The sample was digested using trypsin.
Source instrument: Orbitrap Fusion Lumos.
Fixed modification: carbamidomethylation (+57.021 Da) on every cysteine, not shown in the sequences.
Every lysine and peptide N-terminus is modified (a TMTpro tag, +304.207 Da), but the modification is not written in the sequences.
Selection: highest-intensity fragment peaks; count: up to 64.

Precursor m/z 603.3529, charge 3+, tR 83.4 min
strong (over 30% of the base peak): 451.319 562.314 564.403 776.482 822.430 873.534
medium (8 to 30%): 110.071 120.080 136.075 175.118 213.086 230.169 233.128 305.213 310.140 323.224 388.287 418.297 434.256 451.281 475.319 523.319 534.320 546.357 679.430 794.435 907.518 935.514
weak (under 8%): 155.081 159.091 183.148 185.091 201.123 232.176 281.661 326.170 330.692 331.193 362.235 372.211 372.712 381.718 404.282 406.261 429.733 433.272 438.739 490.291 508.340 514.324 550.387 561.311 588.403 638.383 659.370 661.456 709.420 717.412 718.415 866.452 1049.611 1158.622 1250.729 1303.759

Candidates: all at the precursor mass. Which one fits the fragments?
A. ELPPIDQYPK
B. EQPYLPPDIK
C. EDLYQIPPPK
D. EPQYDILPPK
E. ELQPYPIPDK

Pick B, EQPYLPPDIK. Counting the matched b and y ions gives 2 for A, 10 for B, 2 for C, 4 for D and 5 for E.

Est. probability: 0.99
Peak labels: 136.075 [immonium Y], 185.091 [PD-CO internal], 213.086 [PD internal], 305.213 [cleaved tag], 310.140 [PPD internal], 326.170 [PDI internal], 406.261 [a1], 434.256 [b1], 451.319 [y1], 534.320 [a2], 562.314 [b2], 564.403 [y2], 659.370 [b3], 679.430 [y3], 776.482 [y4], 794.435 [a4], 822.430 [b4], 873.534 [y5], 907.518 [a5], 935.514 [b5]